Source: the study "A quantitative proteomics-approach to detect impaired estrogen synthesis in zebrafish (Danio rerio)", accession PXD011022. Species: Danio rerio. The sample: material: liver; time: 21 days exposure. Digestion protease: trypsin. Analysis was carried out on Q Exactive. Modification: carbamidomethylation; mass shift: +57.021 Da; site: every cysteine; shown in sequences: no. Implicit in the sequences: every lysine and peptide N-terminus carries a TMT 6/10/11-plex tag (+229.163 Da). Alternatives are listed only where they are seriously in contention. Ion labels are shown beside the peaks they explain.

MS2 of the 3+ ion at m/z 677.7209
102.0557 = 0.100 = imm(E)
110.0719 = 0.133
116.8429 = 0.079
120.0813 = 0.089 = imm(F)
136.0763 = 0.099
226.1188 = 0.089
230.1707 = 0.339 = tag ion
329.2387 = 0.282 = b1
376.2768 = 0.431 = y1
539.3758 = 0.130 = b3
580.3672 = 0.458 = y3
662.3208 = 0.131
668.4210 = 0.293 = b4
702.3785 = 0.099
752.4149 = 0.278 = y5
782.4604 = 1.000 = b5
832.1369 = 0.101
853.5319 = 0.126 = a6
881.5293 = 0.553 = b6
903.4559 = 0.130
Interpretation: VPIENVIGEVGDGFK, firm
Modifications: only the fixed ones
Theoretical neutral mass: 2030.1454 Da
Precursor mass error: -2.2 ppm
Intensity explained: 83%
Bonds covered: 8 of 14
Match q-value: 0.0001
Measured neutral mass: 2030.141 Da
Order not shown by the fragments: P2-I3, I7-V10, G11-D12, G13-F14